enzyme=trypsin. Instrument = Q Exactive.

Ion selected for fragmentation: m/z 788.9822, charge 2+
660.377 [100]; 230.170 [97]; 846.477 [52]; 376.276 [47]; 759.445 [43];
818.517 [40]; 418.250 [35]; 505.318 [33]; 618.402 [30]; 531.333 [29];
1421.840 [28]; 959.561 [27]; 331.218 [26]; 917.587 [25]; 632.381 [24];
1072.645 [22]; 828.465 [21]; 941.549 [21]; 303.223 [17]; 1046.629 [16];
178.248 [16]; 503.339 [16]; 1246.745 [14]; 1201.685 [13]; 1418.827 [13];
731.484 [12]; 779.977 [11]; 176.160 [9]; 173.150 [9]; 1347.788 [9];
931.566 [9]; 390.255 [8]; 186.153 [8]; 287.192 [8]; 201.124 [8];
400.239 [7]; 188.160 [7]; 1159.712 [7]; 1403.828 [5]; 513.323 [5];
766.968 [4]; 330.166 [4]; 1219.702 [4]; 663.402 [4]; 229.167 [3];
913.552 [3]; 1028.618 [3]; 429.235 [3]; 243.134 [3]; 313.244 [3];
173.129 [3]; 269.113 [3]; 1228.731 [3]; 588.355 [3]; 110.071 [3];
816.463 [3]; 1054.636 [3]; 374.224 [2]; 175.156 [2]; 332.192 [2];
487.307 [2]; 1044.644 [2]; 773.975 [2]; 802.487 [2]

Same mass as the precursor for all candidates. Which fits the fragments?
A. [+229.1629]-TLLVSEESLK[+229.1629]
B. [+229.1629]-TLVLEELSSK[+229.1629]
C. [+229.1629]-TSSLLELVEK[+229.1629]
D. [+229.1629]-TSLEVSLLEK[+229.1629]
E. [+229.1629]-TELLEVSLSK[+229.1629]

Best fit: D

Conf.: confident
Identified fragments: internal-SL-CO 173.129, internal-SL 201.124, cleaved tag 230.170, internal-LE 243.134, a1 303.223, internal-SLE 330.166, b1 331.218, y1 376.276, a2 390.255, b2-H2O 400.239, b2 418.250, internal-SLEV 429.235, y2-H2O 487.307, a3 503.339, y2 505.318, b3-H2O 513.323, b3 531.333, y3 618.402, a4 632.381, b4 660.377, y4 731.484, b5 759.445, prec-H2O 2+ 779.977, y5 818.517, b6-H2O 828.465, b6 846.477, y6 917.587, a7 931.566, b7-H2O 941.549, b7 959.561, y7-H2O 1028.618, a8 1044.644, y7 1046.629, b8-H2O 1054.636, b8 1072.645, y8 1159.712, b9 1201.685, y9-H2O 1228.731, y9 1246.745